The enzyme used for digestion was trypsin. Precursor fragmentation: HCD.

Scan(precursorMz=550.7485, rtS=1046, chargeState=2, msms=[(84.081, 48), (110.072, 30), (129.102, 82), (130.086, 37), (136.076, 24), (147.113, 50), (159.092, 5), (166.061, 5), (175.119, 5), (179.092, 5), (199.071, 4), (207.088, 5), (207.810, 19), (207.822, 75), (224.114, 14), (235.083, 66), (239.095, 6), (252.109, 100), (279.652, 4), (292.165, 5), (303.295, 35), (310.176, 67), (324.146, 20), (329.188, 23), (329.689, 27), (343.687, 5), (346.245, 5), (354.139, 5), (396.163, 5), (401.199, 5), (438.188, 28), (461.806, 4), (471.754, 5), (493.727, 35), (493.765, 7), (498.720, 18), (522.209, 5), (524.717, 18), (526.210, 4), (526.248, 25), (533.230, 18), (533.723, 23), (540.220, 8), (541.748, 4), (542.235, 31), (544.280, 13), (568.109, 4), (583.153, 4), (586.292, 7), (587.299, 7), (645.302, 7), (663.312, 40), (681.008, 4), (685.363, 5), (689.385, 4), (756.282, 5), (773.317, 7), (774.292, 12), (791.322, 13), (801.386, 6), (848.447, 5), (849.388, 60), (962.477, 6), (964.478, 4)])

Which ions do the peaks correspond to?
* 147.113 = y1 +K
* 310.176 = y2 +Y
* 526.248 = y4 +SE
* 663.312 = y5 +H
* 849.388 = y6 +W
* 493.727 = y7(2+) +H
* 252.109 = b2 +NH
* 438.188 = b3 +W
* 791.322 = b6 +HSE
* 396.163 = b6(2+)
* 129.102 = y1-18
* 130.086 = y1-17
* 292.165 = y2-18
* 645.302 = y5-18
* 235.083 = b2-17
* 773.317 = b6-18
* 774.292 = b6-17
* 224.114 = a2
* 541.748 = precursor-18(2+)
* 542.235 = precursor-17(2+)
* 324.146 = HW internal
* 354.139 = HSE internal
* 540.220 = WHSE internal
* 84.081 = imm K-17
* 110.072 = imm H
* 136.076 = imm Y
* 159.092 = imm W

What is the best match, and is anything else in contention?
* NHWHSEYK [secure, 99%]

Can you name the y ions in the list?
y1, y2, y4, y5, y6 and y7.

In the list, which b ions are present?
b2, b3 and b6.

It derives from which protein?
MORC family CW-type zinc finger protein 4 (Morc4, Q8BMD7), residues 792 to 799.

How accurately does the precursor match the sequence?
The theoretical value, m/z 550.7490, yields a relative error of -1.0 ppm.